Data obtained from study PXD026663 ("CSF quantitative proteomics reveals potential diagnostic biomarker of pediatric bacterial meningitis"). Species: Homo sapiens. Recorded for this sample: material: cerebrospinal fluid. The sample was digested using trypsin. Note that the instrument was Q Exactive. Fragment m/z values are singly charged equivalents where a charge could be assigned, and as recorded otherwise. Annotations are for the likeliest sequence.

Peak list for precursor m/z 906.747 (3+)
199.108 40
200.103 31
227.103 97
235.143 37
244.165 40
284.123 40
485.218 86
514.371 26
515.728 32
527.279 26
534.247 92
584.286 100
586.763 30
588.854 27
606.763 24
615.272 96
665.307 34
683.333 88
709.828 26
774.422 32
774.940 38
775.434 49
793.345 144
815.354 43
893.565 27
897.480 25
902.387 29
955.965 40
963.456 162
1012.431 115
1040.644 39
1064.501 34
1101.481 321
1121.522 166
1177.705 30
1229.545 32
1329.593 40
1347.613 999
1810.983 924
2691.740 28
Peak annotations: 1347.613 (y12) | 1101.481 (b11) | 1121.522 (y10) | 963.456 (y8) | 793.345 (y6) | 1012.431 (b10-H2O) | 584.286 (b6) | 227.103 (internal PE) | 534.247 (y4) | 485.218 (b5) | 815.354 (b8) | 1329.593 (y12-H2O) | 284.123 (internal PEG) | 199.108 (internal PE-CO) | 665.307 (y12-H2O 2+) | 1064.501 (y9) | 1229.545 (b13) | 200.103 (internal QA) | 902.387 (b9) | 709.828 (y13 2+)
Suggested sequence: C[+57.0215]GPGLVC[+57.0215]ASQAAGAAPEGTGLC[+57.0215]VC[+57.0215]AQR (prob. 0.99)
Intensity explained: 61% | From protein: Insulin-like growth factor-binding protein-like 1 (IGFBPL1, Q8WX77) | Species: Homo sapiens | Neutral mass: 2717.219 Da